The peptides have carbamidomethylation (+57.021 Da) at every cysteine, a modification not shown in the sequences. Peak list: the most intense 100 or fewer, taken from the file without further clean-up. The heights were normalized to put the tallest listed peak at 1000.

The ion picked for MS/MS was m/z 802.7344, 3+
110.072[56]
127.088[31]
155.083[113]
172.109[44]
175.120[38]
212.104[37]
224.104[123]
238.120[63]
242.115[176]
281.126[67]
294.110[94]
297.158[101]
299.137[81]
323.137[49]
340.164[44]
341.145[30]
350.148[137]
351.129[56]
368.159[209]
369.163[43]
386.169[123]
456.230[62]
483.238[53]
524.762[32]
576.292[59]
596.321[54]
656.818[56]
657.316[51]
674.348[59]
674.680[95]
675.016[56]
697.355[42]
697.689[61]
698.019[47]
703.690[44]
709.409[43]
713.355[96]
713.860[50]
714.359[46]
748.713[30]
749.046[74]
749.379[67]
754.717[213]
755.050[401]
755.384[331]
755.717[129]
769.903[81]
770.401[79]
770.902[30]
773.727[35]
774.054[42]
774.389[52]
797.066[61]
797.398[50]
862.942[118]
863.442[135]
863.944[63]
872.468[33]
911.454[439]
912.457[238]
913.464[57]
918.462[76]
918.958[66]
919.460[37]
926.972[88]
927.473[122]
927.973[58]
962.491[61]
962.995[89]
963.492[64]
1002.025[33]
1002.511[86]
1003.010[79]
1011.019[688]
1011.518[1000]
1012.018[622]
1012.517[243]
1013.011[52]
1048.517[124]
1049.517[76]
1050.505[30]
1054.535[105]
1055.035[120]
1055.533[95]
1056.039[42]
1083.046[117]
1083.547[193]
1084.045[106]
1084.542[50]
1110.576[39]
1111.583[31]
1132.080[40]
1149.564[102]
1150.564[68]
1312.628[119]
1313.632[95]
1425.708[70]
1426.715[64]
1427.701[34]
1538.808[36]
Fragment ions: 175.120 is y1 +R | 576.292 is y4 +SWQ | 713.355 is y5 +H | 911.454 is y7 +PT | 456.230 is y7²⁺ | 1048.517 is y8 +H | 524.762 is y8²⁺ | 1149.564 is y9 +T | 1312.628 is y10 +Y | 656.818 is y10²⁺ | 1425.708 is y11 +L | 1538.808 is y12 +L | 769.903 is y12²⁺ | 862.942 is y13²⁺ +W | 926.972 is y14²⁺ +Q | 962.491 is y15²⁺ +A | 1011.019 is y16²⁺ +P | 1054.535 is y17²⁺ +S | 1083.046 is y18²⁺ +G | 754.717 is y19³⁺ +P | 773.727 is y20³⁺ +G | 242.115 is b3 +SGP | 299.137 is b4 +G | 386.169 is b5 +S | 918.462 is y14-NH3²⁺ | 1002.511 is y16-NH3²⁺ | 224.104 is b3-H2O | 281.126 is b4-H2O | 368.159 is b5-H2O | 797.066 is prec-NH3³⁺ | 127.088 is int. GP-CO | 155.083 is int. GP | 212.104 is int. GPG | 297.158 is int. PAQ | 483.238 is int. PAQW | 596.321 is int. PAQWL | 709.409 is int. PAQWLL | 110.072 is immonium H | 369.163 is b5-H2O M+1 | 657.316 is y10²⁺ M+1 | 714.359 is y5 M+1 | 755.050 is y19³⁺ M+1 | 755.384 is y19³⁺ M+2 | 755.717 is y19³⁺ M+3 | 770.401 is y12²⁺ M+1 | 770.902 is y12²⁺ M+2 | 797.398 is prec-NH3³⁺ M+1 | 863.442 is y13²⁺ M+1 | 863.944 is y13²⁺ M+2 | 912.457 is y7 M+1 | 913.464 is y7 M+2 | 918.958 is y14-NH3²⁺ M+1 | 919.460 is y14-NH3²⁺ M+2 | 927.473 is y14²⁺ M+1 | 927.973 is y14²⁺ M+2 | 962.995 is y15²⁺ M+1 | 963.492 is y15²⁺ M+2 | 1003.010 is y16-NH3²⁺ M+1 | 1011.518 is y16²⁺ M+1 | 1012.018 is y16²⁺ M+2 | 1012.517 is y16²⁺ M+3 | 1049.517 is y8 M+1 | 1055.035 is y17²⁺ M+1 | 1055.533 is y17²⁺ M+2 | 1056.039 is y17²⁺ M+3 | 1083.547 is y18²⁺ M+1 | 1084.045 is y18²⁺ M+2 | 1084.542 is y18²⁺ M+3 | 1150.564 is y9 M+1 | 1313.632 is y10 M+1 | 1426.715 is y11 M+1
Suggested sequence: SGPGSPAQWLLYTHPTHSWQR (0.99)
Chemical formula: C110H156N32O30 | Calculated monoisotopic mass: 2405.1665 Da | Bonds covered: 17 of 20 | Protein: Sialidase-2 (NEU2, Q9Y3R4) | Location: 284-304 | Taxon: Homo sapiens | Residues the ladder does not order: P15-T16, S18-Q20

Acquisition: The sample was taken from Homo sapiens. enzyme=trypsin. These are HCD spectra.